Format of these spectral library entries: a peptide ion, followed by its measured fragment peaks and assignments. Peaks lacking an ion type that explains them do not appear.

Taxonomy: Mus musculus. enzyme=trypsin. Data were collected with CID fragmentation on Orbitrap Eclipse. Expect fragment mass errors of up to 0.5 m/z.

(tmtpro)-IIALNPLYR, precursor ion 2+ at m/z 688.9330
390.32,157 (a1);
418.44,420 (b1);
451.33,141 (y3);
531.51,241 (b2);
548.38,146 (y4);
602.43,159 (b3);
680.03,157 (p-H2O^2);
715.61,134 (b4);
775.66,106 (y6);
829.70,479 (b5);
846.67,354 (y7);
926.62,61 (b6);
959.76,999 (y8);
960.91,84 (y8 isotope);
1039.80,126 (b7);
1202.93,98 (b8)
Confidence: confident, 99%